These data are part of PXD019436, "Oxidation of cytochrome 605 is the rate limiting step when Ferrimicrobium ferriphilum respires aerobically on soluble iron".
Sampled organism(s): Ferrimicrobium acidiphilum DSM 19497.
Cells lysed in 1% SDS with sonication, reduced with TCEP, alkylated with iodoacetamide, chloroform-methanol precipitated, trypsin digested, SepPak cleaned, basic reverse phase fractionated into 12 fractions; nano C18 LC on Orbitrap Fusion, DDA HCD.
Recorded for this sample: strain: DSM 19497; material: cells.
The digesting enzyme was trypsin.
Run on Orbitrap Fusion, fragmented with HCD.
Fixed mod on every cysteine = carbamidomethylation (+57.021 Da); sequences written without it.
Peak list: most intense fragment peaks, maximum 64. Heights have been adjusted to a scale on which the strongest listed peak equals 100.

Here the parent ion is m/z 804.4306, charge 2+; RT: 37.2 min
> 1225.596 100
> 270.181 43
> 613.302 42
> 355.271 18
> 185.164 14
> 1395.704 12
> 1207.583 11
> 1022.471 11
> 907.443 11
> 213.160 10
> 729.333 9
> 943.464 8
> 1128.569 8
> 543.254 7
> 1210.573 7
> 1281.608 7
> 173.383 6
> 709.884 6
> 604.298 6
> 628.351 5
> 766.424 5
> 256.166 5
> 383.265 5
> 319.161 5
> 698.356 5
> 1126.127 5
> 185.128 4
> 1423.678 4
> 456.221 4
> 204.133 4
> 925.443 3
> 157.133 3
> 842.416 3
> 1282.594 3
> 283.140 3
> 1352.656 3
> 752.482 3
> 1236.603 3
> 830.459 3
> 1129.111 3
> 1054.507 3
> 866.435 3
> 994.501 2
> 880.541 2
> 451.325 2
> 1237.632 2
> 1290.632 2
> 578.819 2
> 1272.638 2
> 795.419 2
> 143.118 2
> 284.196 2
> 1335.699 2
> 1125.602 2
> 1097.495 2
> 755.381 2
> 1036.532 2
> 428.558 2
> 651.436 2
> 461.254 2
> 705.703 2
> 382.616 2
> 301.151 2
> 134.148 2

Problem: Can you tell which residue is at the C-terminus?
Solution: Lysine, symbol K.

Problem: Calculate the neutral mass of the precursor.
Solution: The m/z less the proton mass (1.00728), all multiplied by 2, is 1606.847 Da.

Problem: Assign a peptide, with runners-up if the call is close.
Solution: VIGLPGQTIWSHN[+0.9840]GK, 0.95

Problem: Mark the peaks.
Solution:
204.13  y_2
319.16  y_3
456.22  y_4
543.25  y_5
729.33  y_6
842.42  y_7
943.46  y_8
1225.60  y_11
613.30  y_11++
1395.70  y_13
698.36  y_13++
213.16  b_2
270.18  b_3
383.27  b_4
301.15  y_3-H2O
1207.58  y_11-H2O
604.30  y_11-H2O++
185.16  a_2
355.27  a_4
795.42  precursor-H2O++
283.14  internal-PGQ
284.20  internal-IGL

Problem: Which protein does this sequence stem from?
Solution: Signal peptidase I (sipT, A0A0D8FXK4), residues 103 to 117.

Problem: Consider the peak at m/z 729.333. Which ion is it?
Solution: That peak, m/z 729.333, is y_6: the last 6 residues (WSHNGK), charge 1+.